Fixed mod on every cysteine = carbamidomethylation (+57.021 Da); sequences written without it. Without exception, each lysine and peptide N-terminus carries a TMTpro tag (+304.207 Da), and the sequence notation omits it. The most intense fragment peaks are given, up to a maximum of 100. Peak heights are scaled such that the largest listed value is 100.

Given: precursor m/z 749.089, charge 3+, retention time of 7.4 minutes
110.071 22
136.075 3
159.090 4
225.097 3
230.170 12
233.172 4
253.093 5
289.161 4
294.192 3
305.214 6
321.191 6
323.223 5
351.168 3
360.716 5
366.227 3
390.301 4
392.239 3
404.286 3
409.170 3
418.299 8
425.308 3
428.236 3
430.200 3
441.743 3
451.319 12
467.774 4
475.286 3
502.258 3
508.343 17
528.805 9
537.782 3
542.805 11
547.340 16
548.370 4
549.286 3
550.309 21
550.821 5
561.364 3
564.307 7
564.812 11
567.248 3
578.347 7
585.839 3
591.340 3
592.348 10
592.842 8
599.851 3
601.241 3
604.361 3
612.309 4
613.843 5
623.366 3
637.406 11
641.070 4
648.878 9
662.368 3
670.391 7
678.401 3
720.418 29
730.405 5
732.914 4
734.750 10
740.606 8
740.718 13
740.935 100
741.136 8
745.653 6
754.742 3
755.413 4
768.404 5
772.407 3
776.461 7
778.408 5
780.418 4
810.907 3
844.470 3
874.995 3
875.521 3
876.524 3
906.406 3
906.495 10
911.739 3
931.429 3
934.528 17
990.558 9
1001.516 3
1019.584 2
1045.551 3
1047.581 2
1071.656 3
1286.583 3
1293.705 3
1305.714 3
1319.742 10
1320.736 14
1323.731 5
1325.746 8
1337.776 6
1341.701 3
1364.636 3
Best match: VR(cit)SQVDHVIWPDGK
Conf.: fair
Could also be: VRSQ(deam)VDHVIWPDGK (speculative)
The site of the modification is ambiguous.
Peaks accounted for for the leading candidate:
* 110.071 = immonium H
* 159.090 = immonium W
* 305.214 = tag ion
* 360.716 = y4²⁺
* 404.286 = b1
* 451.319 = y1
* 508.343 = y2
* 550.821 = y7-H2O²⁺
* 561.364 = b2
* 564.307 = b7²⁺
* 613.843 = b8²⁺
* 623.366 = y3
* 670.391 = b9²⁺
* 720.418 = y4
* 776.461 = b4
* 875.521 = b5
* 906.495 = y5
* 990.558 = b6
* 1019.584 = y6

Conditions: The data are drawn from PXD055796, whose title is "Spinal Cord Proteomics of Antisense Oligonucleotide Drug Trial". Sample: Homo sapiens. Urea lysis, LysC/trypsin digestion, HLB desalting, TMT labelling with a pooled internal standard per batch, high-pH reversed-phase offline fractionation, nano C18 180-min gradient, data-dependent HCD MS/MS on Orbitrap Astral. Sample details: run type: fraction series; material: spinal cord tissue; extract: high-pH reversed-phase peptide fraction; fraction: 86. Protein digestion was performed with trypsin. Data were collected with HCD fragmentation on Orbitrap Astral.